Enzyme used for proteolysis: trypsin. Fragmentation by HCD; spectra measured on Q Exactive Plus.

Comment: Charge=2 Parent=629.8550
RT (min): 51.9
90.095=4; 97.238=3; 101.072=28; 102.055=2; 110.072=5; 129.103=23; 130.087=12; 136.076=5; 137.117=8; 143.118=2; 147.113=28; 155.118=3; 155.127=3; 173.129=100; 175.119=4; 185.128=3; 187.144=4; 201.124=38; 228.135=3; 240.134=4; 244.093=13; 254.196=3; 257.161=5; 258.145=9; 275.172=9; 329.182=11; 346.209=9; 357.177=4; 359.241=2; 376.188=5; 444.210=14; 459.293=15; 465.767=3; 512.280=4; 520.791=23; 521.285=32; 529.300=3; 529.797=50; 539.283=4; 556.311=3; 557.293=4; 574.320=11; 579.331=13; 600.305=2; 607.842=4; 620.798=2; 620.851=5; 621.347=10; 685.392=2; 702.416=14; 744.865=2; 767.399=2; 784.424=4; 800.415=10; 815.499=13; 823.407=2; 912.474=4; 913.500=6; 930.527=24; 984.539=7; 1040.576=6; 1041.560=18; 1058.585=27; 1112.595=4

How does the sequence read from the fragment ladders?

With a charge of 2+, the precursor at m/z 629.8550 amounts to 1257.695 Da as a neutral molecule.

y ladder, read from the C-terminal end, beginning with water plus a proton (19.018):
y1 147.113: +128.095 = K
y2 275.172: +128.059 = Q
y3 346.209: +71.037 = A
y4 459.293: +113.084 = L/I
y5 574.320: +115.027 = D
y6 702.416: +128.096 = K
y7 815.499: +113.083 = L/I
y8 930.527: +115.028 = D
y9 1058.585: +128.058 = Q
From: last y ion; to: whole peptide (MH+); difference: 200.12 = possibly L/I + S, or T + V (order not shown)

Beginning at a proton (1.007), read the b ions from the N-terminus:
b2 201.124: +200.117 = possibly L/I + S, or T + V (order not shown)
b3 329.182: +128.058 = Q
b4 444.210: +115.028 = D
b5 557.293: +113.083 = L/I
b6 685.392: +128.099 = K
b7 800.415: +115.023 = D
b8 913.500: +113.085 = L/I
b9 984.539: +71.039 = A
b10 1112.595: +128.056 = Q
From the last b ion to the whole peptide (MH+, less water): 128.10 = K

Reading, N- to C-terminus: [gap 200.117]QDLKDLAQK (unresolved stretches are given as masses). L is written for L/I.

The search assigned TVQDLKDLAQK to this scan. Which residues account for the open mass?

200.117: TV, 200.116 by calculation
The peptide's calculated mass is 1257.693 Da.

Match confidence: almost certain
Explained peaks: 101.072 = imm Q; 129.103 = y1-H2O; 130.087 = y1-NH3; 147.113 = y1; 173.129 = a2; 185.128 = int(LA); 201.124 = b2; 228.135 = int(VQ); 244.093 = int(QD); 257.161 = y2-H2O; 258.145 = y2-NH3; 275.172 = y2; 329.182 = b3; 346.209 = y3; 357.177 = int(QDL); 444.210 = b4; 459.293 = y4; 465.767 = y8²⁺; 520.791 = y9-H2O²⁺; 521.285 = y9-NH3²⁺; 529.300 = a5; 529.797 = y9²⁺; 539.283 = b5-H2O; 556.311 = y5-H2O; 557.293 = b5; 574.320 = y5; 579.331 = y10²⁺; 620.851 = precursor-H2O²⁺; 621.347 = precursor-NH3²⁺; 685.392 = b6; 702.416 = y6; 800.415 = b7; 815.499 = y7; 913.500 = b8; 930.527 = y8; 984.539 = b9; 1040.576 = y9-H2O; 1041.560 = y9-NH3; 1058.585 = y9; 1112.595 = b10